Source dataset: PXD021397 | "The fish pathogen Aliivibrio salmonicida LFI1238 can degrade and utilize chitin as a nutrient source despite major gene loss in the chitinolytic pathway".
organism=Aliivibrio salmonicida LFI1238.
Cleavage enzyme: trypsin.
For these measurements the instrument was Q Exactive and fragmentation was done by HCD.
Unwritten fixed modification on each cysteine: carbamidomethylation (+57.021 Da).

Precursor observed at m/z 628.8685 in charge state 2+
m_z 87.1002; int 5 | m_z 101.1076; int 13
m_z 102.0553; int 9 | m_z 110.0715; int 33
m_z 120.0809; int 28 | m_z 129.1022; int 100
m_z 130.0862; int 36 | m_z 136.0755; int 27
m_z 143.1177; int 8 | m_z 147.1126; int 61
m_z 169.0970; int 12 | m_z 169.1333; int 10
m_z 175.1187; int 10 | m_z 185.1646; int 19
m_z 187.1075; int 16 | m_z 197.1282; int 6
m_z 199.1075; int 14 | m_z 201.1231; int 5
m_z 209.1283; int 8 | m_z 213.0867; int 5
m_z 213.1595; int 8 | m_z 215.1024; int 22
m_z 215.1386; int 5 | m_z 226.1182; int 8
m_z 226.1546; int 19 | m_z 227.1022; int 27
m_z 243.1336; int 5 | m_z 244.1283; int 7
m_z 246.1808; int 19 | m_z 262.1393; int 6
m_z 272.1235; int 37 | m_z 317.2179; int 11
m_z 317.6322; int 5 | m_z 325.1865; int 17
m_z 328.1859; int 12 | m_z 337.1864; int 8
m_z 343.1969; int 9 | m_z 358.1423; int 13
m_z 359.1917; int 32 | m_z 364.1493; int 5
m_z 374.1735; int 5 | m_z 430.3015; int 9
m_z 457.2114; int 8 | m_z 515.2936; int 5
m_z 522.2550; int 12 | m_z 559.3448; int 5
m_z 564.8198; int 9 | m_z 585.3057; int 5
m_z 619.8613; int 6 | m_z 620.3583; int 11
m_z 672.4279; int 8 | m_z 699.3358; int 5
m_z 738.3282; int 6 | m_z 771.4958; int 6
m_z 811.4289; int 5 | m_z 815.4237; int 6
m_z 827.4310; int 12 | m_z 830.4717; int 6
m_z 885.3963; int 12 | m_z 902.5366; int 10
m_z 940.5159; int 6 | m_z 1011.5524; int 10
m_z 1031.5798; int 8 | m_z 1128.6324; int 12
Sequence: KPEMVIELAVK (near certain, 99%)
Elemental formula: C57H101N13O16S; Explained intensity: 48%; Observed mass: 1255.722 Da; Residues whose order the peaks leave open: none
Labelled peaks: 101.1076 [a1+]; 102.0553 [immonium E]; 129.1022 [y1-H2O+]; 130.0862 [y1-NH3+]; 147.1126 [y1+]; 209.1283 [b2-NH3+]; 226.1546 [b2+]; 246.1808 [y2+]; 317.2179 [y3+]; 337.1864 [b3-H2O+]; 358.1423 [internal PEM]; 430.3015 [y4+]; 457.2114 [internal PEMV]; 559.3448 [y5+]; 564.8198 [y10++]; 585.3057 [b5+]; 619.8613 [precursor-H2O++]; 620.3583 [precursor-NH3++]; 672.4279 [y6+]; 699.3358 [internal PEMVIE]; 771.4958 [y7+]; 827.4310 [b7+]; 902.5366 [y8+]; 940.5159 [b8+]; 1011.5524 [b9+]; 1031.5798 [y9+]; 1128.6324 [y10+]